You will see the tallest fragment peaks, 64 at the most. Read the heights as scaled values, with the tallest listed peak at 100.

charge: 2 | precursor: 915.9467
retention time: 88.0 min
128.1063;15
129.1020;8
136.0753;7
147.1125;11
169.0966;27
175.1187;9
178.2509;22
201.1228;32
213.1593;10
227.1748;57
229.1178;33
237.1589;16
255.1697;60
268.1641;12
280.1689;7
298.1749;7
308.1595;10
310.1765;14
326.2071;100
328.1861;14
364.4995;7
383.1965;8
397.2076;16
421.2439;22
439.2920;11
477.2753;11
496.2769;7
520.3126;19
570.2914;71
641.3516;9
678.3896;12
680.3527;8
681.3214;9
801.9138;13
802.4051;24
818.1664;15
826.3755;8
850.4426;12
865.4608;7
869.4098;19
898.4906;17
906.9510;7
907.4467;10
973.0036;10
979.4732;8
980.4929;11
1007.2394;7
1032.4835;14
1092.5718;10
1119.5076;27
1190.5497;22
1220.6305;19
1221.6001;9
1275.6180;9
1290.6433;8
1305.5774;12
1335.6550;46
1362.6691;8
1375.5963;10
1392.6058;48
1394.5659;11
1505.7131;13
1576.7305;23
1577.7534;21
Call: [Acetyl]-LVAISDASYGNQPYYK
Assignment confidence: 40%
Alternatives: [Acetyl]-IVAISDASYGNQPYYK (40%)
Fragment matches (top candidate):
128.1063;15 = a1
129.1020;8 = y1-H2O
136.0753;7 = Y immonium
147.1125;11 = y1
169.0966;27 = ?
175.1187;9 = ?
178.2509;22 = ?
201.1228;32 = int. IS
213.1593;10 = ?
227.1748;57 = a2
229.1178;33 = ?
237.1589;16 = b2-H2O
255.1697;60 = b2
268.1641;12 = ?
280.1689;7 = ?
298.1749;7 = ?
308.1595;10 = ?
310.1765;14 = y2
326.2071;100 = b3
328.1861;14 = ?
364.4995;7 = ?
383.1965;8 = ?
397.2076;16 = ?
421.2439;22 = ?
439.2920;11 = b4
477.2753;11 = ?
496.2769;7 = ?
520.3126;19 = ?
570.2914;71 = y4
641.3516;9 = b6
678.3896;12 = ?
680.3527;8 = ?
681.3214;9 = y5-NH3
801.9138;13 = ?
802.4051;24 = ?
818.1664;15 = ?
826.3755;8 = ?
850.4426;12 = ?
865.4608;7 = ?
869.4098;19 = y7
898.4906;17 = ?
906.9510;7 = precursor-H2O++
907.4467;10 = precursor-NH3++
973.0036;10 = ?
979.4732;8 = ?
980.4929;11 = ?
1007.2394;7 = ?
1032.4835;14 = y8
1092.5718;10 = ?
1119.5076;27 = y9
1190.5497;22 = y10
1220.6305;19 = ?
1221.6001;9 = ?
1275.6180;9 = ?
1290.6433;8 = ?
1305.5774;12 = y11
1335.6550;46 = ?
1362.6691;8 = ?
1375.5963;10 = y12-NH3
1392.6058;48 = y12
1394.5659;11 = ?
1505.7131;13 = ?
1576.7305;23 = y14
1577.7534;21 = ?

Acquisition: Sample conditions: organism: Saccharomyces cerevisiae. Proteins were subjected to digestion with trypsin. Fragmentation type: HCD.